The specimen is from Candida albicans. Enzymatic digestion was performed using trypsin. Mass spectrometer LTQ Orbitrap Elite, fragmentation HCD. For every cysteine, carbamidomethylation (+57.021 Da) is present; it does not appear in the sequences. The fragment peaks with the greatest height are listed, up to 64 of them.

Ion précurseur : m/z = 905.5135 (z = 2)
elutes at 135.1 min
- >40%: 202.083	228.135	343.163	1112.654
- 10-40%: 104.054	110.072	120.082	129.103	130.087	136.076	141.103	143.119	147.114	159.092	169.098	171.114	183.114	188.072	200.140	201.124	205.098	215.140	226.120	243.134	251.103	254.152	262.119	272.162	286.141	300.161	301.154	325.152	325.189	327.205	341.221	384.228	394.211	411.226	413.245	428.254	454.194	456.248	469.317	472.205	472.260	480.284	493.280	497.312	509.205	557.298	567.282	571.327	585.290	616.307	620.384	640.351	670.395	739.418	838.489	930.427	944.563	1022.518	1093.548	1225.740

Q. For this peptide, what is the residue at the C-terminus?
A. Lysine, symbol K.

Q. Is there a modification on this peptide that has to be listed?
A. The answer is no.

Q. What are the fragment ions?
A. 147.114 [y1], 620.384 [y5], 944.563 [y8], 1112.654 [y10], 1225.740 [y11], 286.141 [b3], 343.163 [b4], 456.248 [b5], 585.290 [b6], 129.103 [y1-H2O], 130.087 [y1-NH3], 325.152 [b4-H2O], 567.282 [b6-H2O], 428.254 [a5], 557.298 [a6], 325.189 [internal PQV], 327.205 [internal VVQ], 394.211 [internal PAPQ], 411.226 [internal EIPA], 413.245 [internal LGIE], 472.260 [internal PQVF], 493.280 [internal PAPQV], 571.327 [internal PQVFV], 640.351 [internal PAPQVF], 670.395 [internal PQVFVV], 120.082 [imm. F]

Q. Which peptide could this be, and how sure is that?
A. GDLGIEIPAPQVFVVQK - 98%

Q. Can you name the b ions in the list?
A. b3, b4, b5 and b6.

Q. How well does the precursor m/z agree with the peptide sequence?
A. Expected m/z 905.5091; deviation +4.9 ppm.